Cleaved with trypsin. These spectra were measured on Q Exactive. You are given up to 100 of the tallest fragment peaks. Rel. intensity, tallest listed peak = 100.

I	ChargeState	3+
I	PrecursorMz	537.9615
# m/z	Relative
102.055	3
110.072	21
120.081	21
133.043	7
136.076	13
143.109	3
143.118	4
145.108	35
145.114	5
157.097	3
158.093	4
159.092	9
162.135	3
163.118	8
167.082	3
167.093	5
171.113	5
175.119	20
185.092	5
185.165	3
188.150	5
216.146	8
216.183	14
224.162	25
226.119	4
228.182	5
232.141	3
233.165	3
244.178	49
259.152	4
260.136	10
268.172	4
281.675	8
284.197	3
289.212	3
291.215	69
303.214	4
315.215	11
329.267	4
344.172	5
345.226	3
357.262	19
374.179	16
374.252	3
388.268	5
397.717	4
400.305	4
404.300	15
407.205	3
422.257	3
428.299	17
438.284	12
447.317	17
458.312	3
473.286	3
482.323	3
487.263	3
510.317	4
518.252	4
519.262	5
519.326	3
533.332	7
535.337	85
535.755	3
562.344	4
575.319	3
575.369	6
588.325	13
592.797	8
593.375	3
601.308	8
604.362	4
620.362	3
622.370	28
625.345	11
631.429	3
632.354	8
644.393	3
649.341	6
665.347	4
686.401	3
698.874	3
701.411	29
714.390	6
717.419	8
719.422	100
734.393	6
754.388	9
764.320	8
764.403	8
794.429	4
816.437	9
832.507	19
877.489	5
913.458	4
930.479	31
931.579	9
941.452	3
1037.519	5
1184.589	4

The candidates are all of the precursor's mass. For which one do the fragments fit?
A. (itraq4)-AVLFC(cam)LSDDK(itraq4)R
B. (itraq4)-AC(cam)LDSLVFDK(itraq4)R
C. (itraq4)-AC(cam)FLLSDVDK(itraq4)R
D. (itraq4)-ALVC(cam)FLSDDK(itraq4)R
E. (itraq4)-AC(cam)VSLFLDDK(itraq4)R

Option A. Looking at matched b and y ions, we get 17 for A, 7 for B, 7 for C, 13 for D and 7 for E.

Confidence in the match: 0.99
Fragment ions: 175.12 (y1); 447.32 (y2); 224.16 (y2^2+); 562.34 (y3); 281.68 (y3^2+); 764.40 (y5); 877.49 (y6); 1037.52 (y7); 519.26 (y7^2+); 1184.59 (y8); 592.80 (y8^2+); 649.34 (y9^2+); 698.87 (y10^2+); 216.15 (b1); 315.22 (b2); 428.30 (b3); 575.37 (b4); 158.09 (y1-NH3); 188.15 (a1); 400.31 (a3); 120.08 (imm. F); 133.04 (imm. C(cam)); 145.11 (intact tag)